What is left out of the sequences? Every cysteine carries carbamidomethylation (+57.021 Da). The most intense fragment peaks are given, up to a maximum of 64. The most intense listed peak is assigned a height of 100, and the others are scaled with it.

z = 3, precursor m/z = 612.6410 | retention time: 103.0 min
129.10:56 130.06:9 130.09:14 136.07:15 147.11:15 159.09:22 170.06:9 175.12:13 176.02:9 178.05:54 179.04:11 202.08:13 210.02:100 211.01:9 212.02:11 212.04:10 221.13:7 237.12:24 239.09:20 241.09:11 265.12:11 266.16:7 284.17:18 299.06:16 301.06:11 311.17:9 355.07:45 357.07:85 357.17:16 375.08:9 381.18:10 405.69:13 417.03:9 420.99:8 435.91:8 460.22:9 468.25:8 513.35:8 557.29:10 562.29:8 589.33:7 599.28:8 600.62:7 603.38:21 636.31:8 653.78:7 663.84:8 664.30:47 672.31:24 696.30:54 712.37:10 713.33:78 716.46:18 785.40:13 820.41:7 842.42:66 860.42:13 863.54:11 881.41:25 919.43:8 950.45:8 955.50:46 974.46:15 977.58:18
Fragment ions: [(713.33, "b6"), (842.42, "y7"), (129.10, "y1-H2O"), (696.30, "b6-NH3"), (955.50, "y8"), (881.41, "b8"), (672.31, "y5"), (284.17, "y2"), (357.17, "b6^2+"), (147.11, "y1"), (130.09, "y1-NH3"), (405.69, "b7^2+"), (785.40, "y6"), (557.29, "y4"), (599.28, "b5"), (468.25, "b4"), (562.29, "y10^2+"), (266.16, "y2-H2O")]
Potential peptides: {"[Gln->pyro-Glu]-QVKEMNPALGIDCLHK": "very strong"}
Modifications: cyclisation to pyroglutamate on the N-terminus | Mass error: -3.2 ppm | Intensity explained: 38% | Bonds covered: 11 of 15 | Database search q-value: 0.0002 | Source protein: T-complex protein 1 subunit epsilon (CCT5, P48643) | Residues: 481-496 | Order taken from the database: Q1-E4, C13-L14

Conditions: Organisms in this study: Homo sapiens and Mus musculus. Proteolytic enzyme: trypsin. What were the spectra measured on? Q Exactive.